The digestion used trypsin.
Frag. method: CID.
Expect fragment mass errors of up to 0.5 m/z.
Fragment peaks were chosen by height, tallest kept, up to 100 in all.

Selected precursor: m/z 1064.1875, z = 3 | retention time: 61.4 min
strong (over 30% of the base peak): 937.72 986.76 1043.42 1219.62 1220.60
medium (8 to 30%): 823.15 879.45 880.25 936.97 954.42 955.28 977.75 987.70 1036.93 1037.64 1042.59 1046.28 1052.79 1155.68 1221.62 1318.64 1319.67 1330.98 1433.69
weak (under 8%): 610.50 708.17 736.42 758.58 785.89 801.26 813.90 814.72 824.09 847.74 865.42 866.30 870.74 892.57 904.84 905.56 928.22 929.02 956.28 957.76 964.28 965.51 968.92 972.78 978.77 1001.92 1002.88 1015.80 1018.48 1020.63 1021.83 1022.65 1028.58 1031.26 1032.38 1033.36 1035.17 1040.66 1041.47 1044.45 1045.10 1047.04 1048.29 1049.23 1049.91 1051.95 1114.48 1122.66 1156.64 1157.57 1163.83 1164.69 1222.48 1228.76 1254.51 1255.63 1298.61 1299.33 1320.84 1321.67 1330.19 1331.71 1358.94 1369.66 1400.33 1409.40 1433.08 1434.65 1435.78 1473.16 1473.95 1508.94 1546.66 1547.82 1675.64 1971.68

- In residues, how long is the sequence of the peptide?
  Residue count: 30.

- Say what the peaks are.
  - y6, 736.42
- b16(2+), 823.15
- y7, 865.42
- y7+i, 866.30
- b17(2+), 879.45
- b9, 905.56
- b18(2+), 936.97
- b19-18(2+), 977.75
- b19(2+), 986.76
- y19(2+), 1036.93
- y10, 1122.66
- y11, 1219.62
- y11+i, 1220.60
- y12, 1318.64
- y12+i, 1319.67
- y24(2+), 1330.19
- y13, 1433.69
- y13+i, 1434.65
- b29(2+), 1508.94
- y14, 1546.66
- y14+i, 1547.82

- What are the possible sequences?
  1) STGTGKPM[Oxidation]EITGTHTEIDVPSAVEM[Oxidation]ITEAR - 99%

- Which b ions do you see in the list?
  b9, b16, b17, b18, b19 and b29.

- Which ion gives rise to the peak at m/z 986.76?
  m/z 986.76 corresponds to b19(2+), i.e. the first 19 residues (STGTGKPMEITGTHTEIDV), charge 2+.